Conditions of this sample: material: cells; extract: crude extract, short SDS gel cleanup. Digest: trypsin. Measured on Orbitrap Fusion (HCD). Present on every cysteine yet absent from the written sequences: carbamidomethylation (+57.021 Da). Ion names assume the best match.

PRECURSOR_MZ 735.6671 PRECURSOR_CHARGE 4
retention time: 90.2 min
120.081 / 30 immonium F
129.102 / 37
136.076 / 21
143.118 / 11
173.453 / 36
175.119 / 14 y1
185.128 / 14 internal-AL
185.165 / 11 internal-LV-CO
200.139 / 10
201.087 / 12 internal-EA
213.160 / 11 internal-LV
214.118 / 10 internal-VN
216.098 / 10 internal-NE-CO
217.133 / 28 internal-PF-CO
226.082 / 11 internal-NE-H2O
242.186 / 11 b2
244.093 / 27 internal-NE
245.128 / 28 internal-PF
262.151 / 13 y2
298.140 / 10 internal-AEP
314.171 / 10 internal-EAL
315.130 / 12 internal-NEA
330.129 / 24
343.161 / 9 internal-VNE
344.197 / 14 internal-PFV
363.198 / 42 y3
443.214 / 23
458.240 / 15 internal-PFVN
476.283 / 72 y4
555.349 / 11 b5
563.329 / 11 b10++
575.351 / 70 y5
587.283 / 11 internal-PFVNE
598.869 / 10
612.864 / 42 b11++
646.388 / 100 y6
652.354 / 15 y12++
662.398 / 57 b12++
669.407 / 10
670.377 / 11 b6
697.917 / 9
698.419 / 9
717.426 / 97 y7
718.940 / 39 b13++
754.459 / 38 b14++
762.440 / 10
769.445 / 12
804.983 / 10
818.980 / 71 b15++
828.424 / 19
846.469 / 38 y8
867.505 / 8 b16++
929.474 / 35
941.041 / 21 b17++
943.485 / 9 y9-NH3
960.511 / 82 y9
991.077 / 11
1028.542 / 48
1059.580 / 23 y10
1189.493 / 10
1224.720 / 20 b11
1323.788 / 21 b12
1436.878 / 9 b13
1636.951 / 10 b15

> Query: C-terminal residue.
Arginine, R.

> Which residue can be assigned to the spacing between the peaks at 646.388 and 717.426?
It works out to 71.038, which fits alanine (A) (residue mass 71.037).

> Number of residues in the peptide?
It has 27 residues.

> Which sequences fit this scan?
IKEALDKVDLVVIAEPFVNEAAVLTSR
Certainty: high
Also possible: nothing close

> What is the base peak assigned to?
The m/z 646.388 peak is y6, meaning the last 6 residues (AVLTSR), charge 1+.

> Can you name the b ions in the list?
b2, b5, b6, b10, b11, b12, b13, b14, b15, b16 and b17.

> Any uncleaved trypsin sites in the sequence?
2 in total, after K2 and K7.

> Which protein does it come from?
Formate dehydrogenase, catalytic subunit alpha FdhA (fdhA3, A0AA86AQU3, Sulfurospirillum multivorans), residues 479 to 505.